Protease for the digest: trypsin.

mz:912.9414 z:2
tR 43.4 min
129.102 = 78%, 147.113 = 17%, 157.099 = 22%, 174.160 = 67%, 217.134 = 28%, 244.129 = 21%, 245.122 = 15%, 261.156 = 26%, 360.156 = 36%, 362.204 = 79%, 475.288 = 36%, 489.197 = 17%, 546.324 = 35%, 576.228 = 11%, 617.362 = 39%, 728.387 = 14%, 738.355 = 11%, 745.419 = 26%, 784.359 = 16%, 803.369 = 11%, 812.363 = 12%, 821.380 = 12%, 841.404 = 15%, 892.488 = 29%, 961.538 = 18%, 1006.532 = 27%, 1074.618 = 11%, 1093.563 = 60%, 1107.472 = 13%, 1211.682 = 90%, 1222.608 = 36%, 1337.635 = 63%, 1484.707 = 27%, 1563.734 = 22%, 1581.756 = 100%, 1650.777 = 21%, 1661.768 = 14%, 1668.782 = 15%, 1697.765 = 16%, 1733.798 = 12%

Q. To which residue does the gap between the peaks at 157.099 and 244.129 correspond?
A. Measured gap 87.030 versus residue mass 87.032: a match to serine (S).

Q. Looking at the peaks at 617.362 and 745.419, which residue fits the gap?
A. The gap is 128.057, which matches glutamine (Q), residue mass 128.059.

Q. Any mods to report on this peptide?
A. No, none to report.

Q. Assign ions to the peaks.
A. 147.113 -> y1; 261.156 -> y2; 362.204 -> y3; 475.288 -> y4; 546.324 -> y5; 617.362 -> y6; 745.419 -> y7; 892.488 -> y8; 1006.532 -> y9; 1093.563 -> y10; 1222.608 -> y11; 1337.635 -> y12; 1484.707 -> y13; 1581.756 -> y14; 1668.782 -> y15; 157.099 -> b2; 244.129 -> b3; 1563.734 -> y14-H2O; 1650.777 -> y15-H2O; 129.102 -> a2; 360.156 -> internal-PFD; 489.197 -> internal-PFDE; 576.228 -> internal-PFDES

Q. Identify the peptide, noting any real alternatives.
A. VGSPFDESNFQAAITNK
Confidence: 0.99

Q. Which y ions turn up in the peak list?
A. y1, y2, y3, y4, y5, y6, y7, y8, y9, y10, y11, y12, y13, y14 and y15.